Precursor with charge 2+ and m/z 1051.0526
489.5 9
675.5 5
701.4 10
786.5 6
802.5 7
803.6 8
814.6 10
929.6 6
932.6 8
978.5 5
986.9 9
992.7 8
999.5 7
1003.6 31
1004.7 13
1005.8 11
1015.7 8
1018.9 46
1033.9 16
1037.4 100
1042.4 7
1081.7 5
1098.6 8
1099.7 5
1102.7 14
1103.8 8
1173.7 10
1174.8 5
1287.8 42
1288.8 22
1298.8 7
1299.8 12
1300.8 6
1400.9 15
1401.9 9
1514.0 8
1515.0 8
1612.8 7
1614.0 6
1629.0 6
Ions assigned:
  489.5 y4
  675.5 y6 +AD
  803.6 y7 +Q
  932.6 y8 +E
  1003.6 y9 +A
  1102.7 y10 +V
  1173.7 y11 +A
  1287.8 y12 +N
  1400.9 y13 +I
  1514.0 y14 +L
  1629.0 y15 +D
  701.4 b6
  814.6 b7 +I
  999.5 b9 +NA
  1098.6 b10 +V
  1298.8 b12 +AE
  1612.8 b15 +QAD
  1081.7 b10-NH3
  1042.4 parent-H2O^2
  1004.7 y9 M+1
  1099.7 b10 M+1
  1103.8 y10 M+1
  1174.8 y11 M+1
  1288.8 y12 M+1
  1401.9 y13 M+1
  1515.0 y14 M+1
  1614.0 b15 M+1
Putative peptide: M[Oxidation]NKT[Dehydrated]DLINAVAEQADLTKK (65%); else M[Oxidation]NKTD[Dehydrated]LINAVAEQADLTKK (20%)
Taxon: Staphylococcus aureus

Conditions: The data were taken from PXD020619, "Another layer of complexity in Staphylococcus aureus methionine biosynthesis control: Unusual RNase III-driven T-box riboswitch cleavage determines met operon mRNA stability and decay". Sample: Staphylococcus aureus subsp. aureus str. Newman. Experimental condition: strain: Newman; material: cells; medium: chemically defined medium without methionine; treatment: methionine addition after methionine deprivation; dose: 10 mM methionine; time: 60 min after methionine addition; method: Orbitrap Elite, label-free. Digestion of the proteins employed trypsin. The technique used to fragment the peptides was CID. Fragment masses are of low resolution, good to about 0.5 m/z.